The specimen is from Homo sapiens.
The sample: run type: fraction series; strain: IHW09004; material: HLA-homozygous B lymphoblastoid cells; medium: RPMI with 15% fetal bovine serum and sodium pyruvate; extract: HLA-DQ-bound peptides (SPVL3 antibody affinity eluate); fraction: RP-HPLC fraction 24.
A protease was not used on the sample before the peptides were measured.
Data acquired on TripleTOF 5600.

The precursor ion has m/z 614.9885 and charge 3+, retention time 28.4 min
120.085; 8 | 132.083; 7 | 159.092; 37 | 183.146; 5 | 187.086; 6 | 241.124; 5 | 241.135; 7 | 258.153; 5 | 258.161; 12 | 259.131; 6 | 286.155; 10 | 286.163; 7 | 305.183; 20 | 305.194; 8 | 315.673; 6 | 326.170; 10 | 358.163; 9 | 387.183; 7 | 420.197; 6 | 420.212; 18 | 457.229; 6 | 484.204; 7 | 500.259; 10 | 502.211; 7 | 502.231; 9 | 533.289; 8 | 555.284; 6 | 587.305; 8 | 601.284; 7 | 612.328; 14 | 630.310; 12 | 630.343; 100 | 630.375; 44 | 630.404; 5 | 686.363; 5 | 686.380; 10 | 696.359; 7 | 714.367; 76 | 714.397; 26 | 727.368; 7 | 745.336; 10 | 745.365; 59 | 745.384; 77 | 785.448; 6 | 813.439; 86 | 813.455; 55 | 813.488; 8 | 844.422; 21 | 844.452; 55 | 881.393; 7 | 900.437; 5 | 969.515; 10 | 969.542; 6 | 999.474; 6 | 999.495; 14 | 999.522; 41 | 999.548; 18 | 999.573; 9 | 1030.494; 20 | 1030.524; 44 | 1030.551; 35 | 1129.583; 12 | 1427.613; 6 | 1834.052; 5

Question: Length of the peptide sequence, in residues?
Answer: It has 16 residues.

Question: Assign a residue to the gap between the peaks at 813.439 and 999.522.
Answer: With a residue mass of 186.079, tryptophan (W) matches the gap of 186.083.

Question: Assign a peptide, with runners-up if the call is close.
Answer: KEEDLVVWVDPLDGTK
Certainty: 99%
Lower-ranked matches: none in contention

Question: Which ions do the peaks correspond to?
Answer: 630.343 y6, 813.439 b7, 714.367 b6, 745.365 y7, 844.452 y8, 1030.524 y9, 999.522 b8, 159.092 imm. W, 305.183 y3, 420.212 y4, 612.328 y6-18, 1129.583 y10, 258.161 internal VW-28, 326.170 internal DPL, 286.155 internal VW, 500.259 b8^2, 358.163 internal EDL, 533.289 y5, 484.204 b4-18, 502.211 b4, 727.368 y7-18, 696.359 b6-18, 387.183 b3, 457.229 internal EDLV, 785.448 a7, 315.673 y6^2, 686.363 a6, 241.124 b2-17, 258.153 b2

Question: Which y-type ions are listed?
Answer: y3, y4, y5, y6, y7, y8, y9 and y10.

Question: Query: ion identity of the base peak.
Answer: m/z 630.343, ion y6, the last 6 residues (PLDGTK), charge 1+.

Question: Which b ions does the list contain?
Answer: b2, b3, b4, b6, b7 and b8.

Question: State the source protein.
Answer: 3'(2'),5'-bisphosphate nucleotidase 1 (BPNT1, O95861), residues 108 to 123.